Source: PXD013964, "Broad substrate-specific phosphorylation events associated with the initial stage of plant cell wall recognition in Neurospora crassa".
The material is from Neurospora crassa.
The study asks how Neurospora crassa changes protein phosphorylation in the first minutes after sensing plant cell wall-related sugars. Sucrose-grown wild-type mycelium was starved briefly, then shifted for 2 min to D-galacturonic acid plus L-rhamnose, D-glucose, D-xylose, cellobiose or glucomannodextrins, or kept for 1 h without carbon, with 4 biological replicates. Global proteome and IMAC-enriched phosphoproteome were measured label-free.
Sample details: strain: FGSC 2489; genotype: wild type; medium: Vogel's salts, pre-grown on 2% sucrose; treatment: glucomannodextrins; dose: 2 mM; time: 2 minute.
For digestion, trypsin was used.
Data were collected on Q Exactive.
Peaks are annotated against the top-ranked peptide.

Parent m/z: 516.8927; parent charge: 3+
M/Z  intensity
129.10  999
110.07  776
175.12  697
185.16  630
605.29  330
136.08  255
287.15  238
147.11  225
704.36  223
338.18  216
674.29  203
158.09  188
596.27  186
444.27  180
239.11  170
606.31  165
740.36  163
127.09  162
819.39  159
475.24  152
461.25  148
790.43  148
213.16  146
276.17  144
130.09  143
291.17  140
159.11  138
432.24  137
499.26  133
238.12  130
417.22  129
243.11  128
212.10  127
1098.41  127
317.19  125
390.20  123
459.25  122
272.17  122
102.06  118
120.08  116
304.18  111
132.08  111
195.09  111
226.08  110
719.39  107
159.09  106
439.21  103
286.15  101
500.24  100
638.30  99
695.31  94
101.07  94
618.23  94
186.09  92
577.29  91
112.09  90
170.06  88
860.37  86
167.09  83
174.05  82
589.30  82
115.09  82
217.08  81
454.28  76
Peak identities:
175.12	y1 +R
338.18	y2 +Y
475.24	y3 +H
238.12	y3^2
638.30	y4 +Y
1098.41	y8
618.23	y9^2 +H
213.16	b2 +LV
158.09	y1-17
185.16	a2
110.07	imm(H)
112.09	imm(R-17)
136.08	imm(Y)
Peptide matches:
  LVTHDDDDYHYR [secure, 99%]
Modifications: none | Elemental formula: C67H93N19O24 | Mass error: -5.0 ppm | Intensity explained: 32% | Bonds covered: 7 of 11 | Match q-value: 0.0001 | Source protein: DUF3824 domain-containing protein (NCU08957, Q7S799) | Protein's organism: Neurospora crassa | Precursor neutral mass: 1547.656 Da